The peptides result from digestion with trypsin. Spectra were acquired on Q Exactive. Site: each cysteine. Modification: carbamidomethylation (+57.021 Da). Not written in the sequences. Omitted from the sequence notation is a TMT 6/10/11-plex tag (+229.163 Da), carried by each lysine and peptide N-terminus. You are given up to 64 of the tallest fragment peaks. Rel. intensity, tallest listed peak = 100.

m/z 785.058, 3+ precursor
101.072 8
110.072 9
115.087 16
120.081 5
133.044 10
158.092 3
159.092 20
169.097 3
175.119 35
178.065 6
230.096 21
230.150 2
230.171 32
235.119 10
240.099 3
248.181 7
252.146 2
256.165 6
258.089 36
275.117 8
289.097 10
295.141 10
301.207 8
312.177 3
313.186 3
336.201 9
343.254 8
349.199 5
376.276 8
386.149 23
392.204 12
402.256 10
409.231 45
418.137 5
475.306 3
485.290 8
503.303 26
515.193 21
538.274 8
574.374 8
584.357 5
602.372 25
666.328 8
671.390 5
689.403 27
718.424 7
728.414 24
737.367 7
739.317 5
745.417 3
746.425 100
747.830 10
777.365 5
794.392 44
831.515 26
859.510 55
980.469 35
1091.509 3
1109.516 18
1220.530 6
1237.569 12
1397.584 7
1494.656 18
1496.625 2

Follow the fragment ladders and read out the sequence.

Precursor m/z = 785.058, charge = 3+, neutral mass = 2352.152 Da.

y series, read from the C-terminus, beginning at water plus a proton (19.018):
y1 175.119: +156.101 = R
y2 312.177: +137.058 = H
y3 409.231: +97.054 = P
y4 538.274: +129.043 = E
y5 666.328: +128.054 = Q
y6 737.367: +71.039 = A
y7 794.392: +57.025 = G
y8 980.469: +186.077 = W
y9 1109.516: +129.047 = E
y10 1237.569: +128.053 = Q
y12 1494.656: +257.087 = perhaps C(+57.02) + P, or E + Q (order unknown)
Whole peptide (MH+) minus the last y ion: 858.50 = a stretch that the mass alone does not identify

b series, N-terminal end first, starting from the mass of a proton (1.007):
b1 301.207: +300.200 = A with the terminal +229.16
b2 402.256: +101.049 = T
b3 503.303: +101.047 = T
b4 602.372: +99.069 = V
b5 689.403: +87.031 = S
b6 746.425: +57.022 = G
b7 859.510: +113.085 = L/I

Result: ATTVSGL<gap 257.087>QEWGAQEPHR, incomplete where a mass is shown. Mass does not tell L from I, so L stands for either.

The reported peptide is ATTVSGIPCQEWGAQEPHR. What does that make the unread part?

The gap of 257.087 is PC(cam), calculated 257.083.
Peptide mass: 2352.148 Da (calculated).

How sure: firm
Ion assignments: 175.119 -> y1 | 312.177 -> y2 | 409.231 -> y3 | 538.274 -> y4 | 666.328 -> y5 | 737.367 -> y6 | 794.392 -> y7 | 980.469 -> y8 | 1109.516 -> y9 | 1237.569 -> y10 | 1494.656 -> y12 | 747.830 -> y12^2 | 301.207 -> b1 | 402.256 -> b2 | 503.303 -> b3 | 602.372 -> b4 | 689.403 -> b5 | 746.425 -> b6 | 859.510 -> b7 | 158.092 -> y1-NH3 | 392.204 -> y3-NH3 | 777.365 -> y7-NH3 | 1091.509 -> y9-H2O | 739.317 -> y12-NH3^2 | 485.290 -> b3-H2O | 584.357 -> b4-H2O | 671.390 -> b5-H2O | 728.414 -> b6-H2O | 475.306 -> a3 | 574.374 -> a4 | 718.424 -> a6 | 831.515 -> a7 | 230.096 -> internal PC-CO | 235.119 -> internal PH | 258.089 -> internal PC | 289.097 -> internal CQ | 386.149 -> internal PCQ | 418.137 -> internal CQE | 515.193 -> internal PCQE | 101.072 -> imm(Q) | 110.072 -> imm(H) | 133.044 -> imm(C(cam)) | 159.092 -> imm(W) | 230.171 -> intact tag